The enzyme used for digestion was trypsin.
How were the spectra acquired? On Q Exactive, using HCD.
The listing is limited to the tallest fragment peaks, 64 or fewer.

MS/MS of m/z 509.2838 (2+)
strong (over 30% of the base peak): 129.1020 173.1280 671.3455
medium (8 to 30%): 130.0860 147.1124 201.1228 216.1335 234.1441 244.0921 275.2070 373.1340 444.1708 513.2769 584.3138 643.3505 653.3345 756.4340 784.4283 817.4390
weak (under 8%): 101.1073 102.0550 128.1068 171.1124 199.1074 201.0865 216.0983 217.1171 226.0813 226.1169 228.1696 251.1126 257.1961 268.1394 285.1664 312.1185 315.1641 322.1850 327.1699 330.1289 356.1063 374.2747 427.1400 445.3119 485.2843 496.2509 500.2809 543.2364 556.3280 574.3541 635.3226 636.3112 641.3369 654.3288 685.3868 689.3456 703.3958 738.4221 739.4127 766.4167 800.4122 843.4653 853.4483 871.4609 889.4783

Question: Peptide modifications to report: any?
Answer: None.

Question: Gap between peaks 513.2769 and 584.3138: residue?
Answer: Spacing 71.0369 -> alanine (A), residue mass 71.0371.

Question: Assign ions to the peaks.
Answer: 101.1073 imm. K | 102.0550 imm. E | 129.1020 y1-H2O | 130.0860 y1-NH3 | 147.1124 y1 | 216.1335 y2-H2O | 217.1171 y2-NH3 | 234.1441 y2 | 268.1394 b2-NH3 | 285.1664 b2 | 327.1699 b6-H2O 2+ | 485.2843 a4 | 496.2509 b4-NH3 | 500.2809 parent-H2O 2+ | 513.2769 b4 | 584.3138 b5 | 643.3505 a6 | 653.3345 b6-H2O | 671.3455 b6 | 756.4340 a7 | 766.4167 b7-H2O | 784.4283 b7 | 843.4653 a8 | 853.4483 b8-H2O | 871.4609 b8

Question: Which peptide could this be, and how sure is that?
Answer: QRVEASISK
Probability correct: 0.90

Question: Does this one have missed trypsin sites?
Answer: 1, on the C-terminal side of R2.

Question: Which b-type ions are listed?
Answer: b2, b4, b5, b6, b7 and b8.